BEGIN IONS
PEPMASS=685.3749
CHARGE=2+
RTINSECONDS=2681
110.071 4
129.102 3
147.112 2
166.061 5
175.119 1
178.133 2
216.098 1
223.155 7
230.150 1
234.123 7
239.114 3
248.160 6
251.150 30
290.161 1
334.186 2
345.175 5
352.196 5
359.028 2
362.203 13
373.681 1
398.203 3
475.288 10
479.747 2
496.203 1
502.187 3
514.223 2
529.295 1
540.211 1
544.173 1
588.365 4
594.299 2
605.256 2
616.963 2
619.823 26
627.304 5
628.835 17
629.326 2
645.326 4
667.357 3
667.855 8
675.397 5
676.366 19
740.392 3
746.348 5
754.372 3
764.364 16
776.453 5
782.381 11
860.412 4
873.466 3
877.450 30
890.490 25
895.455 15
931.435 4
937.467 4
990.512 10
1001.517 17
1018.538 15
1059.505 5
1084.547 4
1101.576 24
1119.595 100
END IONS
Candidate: LHTQNTSLINTK
Confidence: near certain
Next best: none close
Mods: none | Matched intensity: 81% | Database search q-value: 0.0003 | Peptide ends: one end was not made by the enzyme | Residues the ladder does not order: none
Peak annotations:
- 1119.595: y10
- 251.150: b2
- 877.450: b8-H2O
- 619.823: y11-H2O²⁺
- 890.490: y8
- 1101.576: y10-H2O
- 676.366: prec-H2O²⁺
- 628.835: y11²⁺
- 1001.517: y9-NH3
- 764.364: b7-H2O
- 1018.538: y9
- 895.455: b8
- 362.203: y3
- 782.381: b7
- 475.288: y4
- 223.155: a2
- 248.160: y2
- 776.453: y7
- 345.175: y3-NH3
- 352.196: b3
- 675.397: y6
- 110.071: imm. H
- 588.365: y5
- 239.114: internal HT
- 873.466: y8-NH3
- 129.102: y1-H2O
- 334.186: b3-H2O
- 594.299: b5
- 147.112: y1
- 230.150: y2-H2O
- 216.098: internal NT

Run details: The biological material was derived from Mus musculus. Recorded for this sample: strain: CBB6F1; material: mandible (dentary); genotype: wild type; treatment: post-mortem at 21 °C; time: 24 h post-mortem. Cleaved with trypsin. Data acquired on Q Exactive.